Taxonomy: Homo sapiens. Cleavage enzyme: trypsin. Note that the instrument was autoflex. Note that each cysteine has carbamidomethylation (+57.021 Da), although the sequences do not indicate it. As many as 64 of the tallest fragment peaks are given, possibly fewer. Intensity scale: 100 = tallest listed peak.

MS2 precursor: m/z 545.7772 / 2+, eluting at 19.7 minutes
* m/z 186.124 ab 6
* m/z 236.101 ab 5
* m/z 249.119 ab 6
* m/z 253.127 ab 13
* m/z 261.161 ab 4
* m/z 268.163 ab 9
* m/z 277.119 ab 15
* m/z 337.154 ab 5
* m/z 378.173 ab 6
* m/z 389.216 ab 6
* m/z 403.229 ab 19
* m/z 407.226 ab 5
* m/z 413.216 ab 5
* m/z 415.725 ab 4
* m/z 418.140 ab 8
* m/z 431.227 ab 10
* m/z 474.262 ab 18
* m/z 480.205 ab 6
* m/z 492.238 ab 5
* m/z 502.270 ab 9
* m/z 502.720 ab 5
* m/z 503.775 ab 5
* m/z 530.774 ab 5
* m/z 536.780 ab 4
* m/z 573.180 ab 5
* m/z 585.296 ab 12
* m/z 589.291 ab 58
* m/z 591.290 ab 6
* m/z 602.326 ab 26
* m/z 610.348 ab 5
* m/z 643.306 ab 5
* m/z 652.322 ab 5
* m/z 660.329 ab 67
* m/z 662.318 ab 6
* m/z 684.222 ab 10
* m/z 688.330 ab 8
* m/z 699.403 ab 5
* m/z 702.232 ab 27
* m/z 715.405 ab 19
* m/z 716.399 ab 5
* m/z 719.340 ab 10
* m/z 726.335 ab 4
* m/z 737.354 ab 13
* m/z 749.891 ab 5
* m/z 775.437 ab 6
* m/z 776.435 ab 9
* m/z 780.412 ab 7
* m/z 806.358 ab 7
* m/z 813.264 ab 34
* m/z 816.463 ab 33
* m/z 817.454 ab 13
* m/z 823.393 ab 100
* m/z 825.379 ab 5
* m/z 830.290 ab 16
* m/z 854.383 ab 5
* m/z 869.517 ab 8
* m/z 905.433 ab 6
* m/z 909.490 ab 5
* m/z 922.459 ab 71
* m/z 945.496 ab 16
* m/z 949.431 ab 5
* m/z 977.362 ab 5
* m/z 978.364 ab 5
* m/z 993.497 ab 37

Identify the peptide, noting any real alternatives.
1. PAVYAGEVER: 99%

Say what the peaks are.
- 268.163: b3
- 403.229: y3
- 413.216: b4-H2O
- 431.227: b4
- 502.270: b5
- 589.291: y5
- 643.306: y6-NH3
- 660.329: y6
- 688.330: b7
- 806.358: y7-NH3
- 823.393: y7
- 905.433: y8-NH3
- 922.459: y8
- 993.497: y9

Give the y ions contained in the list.
y3, y5, y6, y7, y8 and y9.

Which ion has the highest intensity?
m/z 823.393 is assigned as y7, that is, the last 7 residues (YAGEVER), charge 1+.